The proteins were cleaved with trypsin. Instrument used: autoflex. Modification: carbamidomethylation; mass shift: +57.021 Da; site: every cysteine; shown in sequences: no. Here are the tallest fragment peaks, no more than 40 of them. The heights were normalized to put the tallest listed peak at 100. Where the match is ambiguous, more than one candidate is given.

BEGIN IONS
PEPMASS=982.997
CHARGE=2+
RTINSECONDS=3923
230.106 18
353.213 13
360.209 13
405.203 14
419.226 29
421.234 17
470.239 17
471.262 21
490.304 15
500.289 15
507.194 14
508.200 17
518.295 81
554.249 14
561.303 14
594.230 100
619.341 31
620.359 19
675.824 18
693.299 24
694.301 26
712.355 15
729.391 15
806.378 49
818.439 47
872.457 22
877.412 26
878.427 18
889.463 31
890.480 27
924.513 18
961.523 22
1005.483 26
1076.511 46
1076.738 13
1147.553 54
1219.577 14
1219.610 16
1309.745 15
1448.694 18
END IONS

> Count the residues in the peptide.
The peptide is 19 residues long.

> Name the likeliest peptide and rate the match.
* GTFLVTQAAAQALVSN(+0.98)GCR, 0.95

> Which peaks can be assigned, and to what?
419.226 (b4); 500.289 (b5-H2O); 507.194 (y4); 518.295 (b5); 594.230 (y5); 619.341 (b6); 693.299 (y6); 729.391 (b7-H2O); 806.378 (y7); 818.439 (b8); 872.457 (b9-NH3); 877.412 (y8); 889.463 (b9); 1005.483 (y9); 1076.511 (y10); 1147.553 (y11)